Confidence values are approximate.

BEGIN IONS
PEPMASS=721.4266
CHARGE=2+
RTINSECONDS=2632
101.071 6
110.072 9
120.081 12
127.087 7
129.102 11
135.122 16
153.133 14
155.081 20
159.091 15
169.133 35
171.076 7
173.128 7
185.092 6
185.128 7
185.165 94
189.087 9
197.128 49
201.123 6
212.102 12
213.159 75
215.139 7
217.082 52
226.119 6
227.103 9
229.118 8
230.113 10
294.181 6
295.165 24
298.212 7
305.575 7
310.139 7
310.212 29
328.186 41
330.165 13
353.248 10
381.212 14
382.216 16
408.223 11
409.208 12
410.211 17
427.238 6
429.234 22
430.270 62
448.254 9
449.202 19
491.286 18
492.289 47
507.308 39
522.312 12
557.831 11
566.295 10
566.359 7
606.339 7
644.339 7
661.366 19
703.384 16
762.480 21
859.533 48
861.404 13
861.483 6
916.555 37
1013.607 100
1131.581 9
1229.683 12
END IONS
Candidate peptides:
1) VLDTPGPPVNVTVK[+6.0201] (confidence 90%)
Explained intensity: 66%
Backbone bonds with an ion: 9 of 13
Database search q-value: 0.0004
Peak labels: internal-PG-CO = 127.087 | y1-H2O = 135.122 | y1 = 153.133 | internal-PG = 155.081 | internal-PV-CO = 169.133 | internal-VT-CO = 173.128 | a2 = 185.165 | internal-DT-CO = 189.087 | internal-PV = 197.128 | internal-VT = 201.123 | b2 = 213.159 | internal-DT = 217.082 | internal-LD = 229.118 | internal-PPV = 294.181 | b3 = 328.186 | internal-LDT = 330.165 | y3 = 353.248 | internal-PPVN = 408.223 | b4 = 429.234 | y8 2+ = 430.270 | internal-PGPPV = 448.254 | y10 2+ = 507.308 | y11 2+ = 557.831 | y5 = 566.359 | y12-H2O 2+ = 606.339 | y7 = 762.480 | y8 = 859.533 | y9 = 916.555 | y10 = 1013.607 | y12 = 1229.683

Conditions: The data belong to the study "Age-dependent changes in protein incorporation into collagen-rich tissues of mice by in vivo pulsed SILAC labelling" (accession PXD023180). The sample was obtained from Mus musculus. Experimental condition: treatment: pulsed SILAC heavy lysine diet. Digestion was done with trypsin. Which fragmentation method? HCD.